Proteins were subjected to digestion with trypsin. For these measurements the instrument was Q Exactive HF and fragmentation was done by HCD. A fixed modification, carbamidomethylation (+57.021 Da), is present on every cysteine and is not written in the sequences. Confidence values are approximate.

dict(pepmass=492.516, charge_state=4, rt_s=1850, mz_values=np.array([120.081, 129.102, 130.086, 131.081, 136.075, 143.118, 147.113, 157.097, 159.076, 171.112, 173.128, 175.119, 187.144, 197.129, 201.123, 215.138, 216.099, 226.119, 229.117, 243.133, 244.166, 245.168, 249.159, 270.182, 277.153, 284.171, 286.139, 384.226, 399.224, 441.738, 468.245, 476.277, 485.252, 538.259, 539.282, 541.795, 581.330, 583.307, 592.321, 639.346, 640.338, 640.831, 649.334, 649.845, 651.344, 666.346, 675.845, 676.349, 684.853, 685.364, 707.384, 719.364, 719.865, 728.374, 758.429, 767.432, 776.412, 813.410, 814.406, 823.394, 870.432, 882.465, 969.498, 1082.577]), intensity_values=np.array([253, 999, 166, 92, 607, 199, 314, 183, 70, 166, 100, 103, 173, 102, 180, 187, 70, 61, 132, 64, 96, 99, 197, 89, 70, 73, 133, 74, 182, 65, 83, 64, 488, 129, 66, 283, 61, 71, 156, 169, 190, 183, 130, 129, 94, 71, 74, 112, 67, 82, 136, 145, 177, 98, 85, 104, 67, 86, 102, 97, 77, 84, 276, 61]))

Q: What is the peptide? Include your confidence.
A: LGVELSANTLSDKYNSKK (0.99)

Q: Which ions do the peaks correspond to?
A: {"129.10": "y1-H2O", "136.08": "Imm-Y", "485.25": "y8²⁺", "147.11": "y1", "541.80": "y9²⁺", "969.50": "y8", "143.12": "a2", "640.34": "y11-H2O²⁺", "215.14": "TL internal", "157.10": "GV internal", "640.83": "y11-NH3²⁺", "399.22": "b4", "201.12": "LS internal", "719.87": "y13-NH3²⁺", "187.14": "TL-CO internal", "639.35": "y5", "130.09": "y1-NH3", "171.11": "b2", "592.32": "y10²⁺", "719.36": "y13-H2O²⁺", "286.14": "GVE internal", "229.12": "VE internal", "649.33": "y11²⁺", "676.35": "y12-NH3²⁺", "767.43": "y6", "197.13": "TL-H2O internal", "173.13": "LS-CO internal", "728.37": "y13²⁺", "131.08": "SA-CO internal", "270.18": "b3", "882.47": "y7", "675.85": "y12-H2O²⁺", "384.23": "y6²⁺", "583.31": "y10-H2O²⁺", "216.10": "NT internal", "159.08": "SA internal", "684.85": "y12²⁺", "776.41": "y14-NH3²⁺", "441.74": "y7²⁺", "476.28": "y4", "243.13": "EL internal", "1082.58": "y9", "581.33": "b6-H2O"}

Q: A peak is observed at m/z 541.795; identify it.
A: The peak at m/z 541.795 belongs to y9²⁺, i.e. the last 9 residues (LSDKYNSKK), charge 2+.

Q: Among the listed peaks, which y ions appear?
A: y1, y4, y5, y6, y7, y8, y9, y10, y11, y12 and y13.

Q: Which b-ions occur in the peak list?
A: b2, b3 and b4.

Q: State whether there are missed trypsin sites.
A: 2; cleavage was missed after K13 and K17.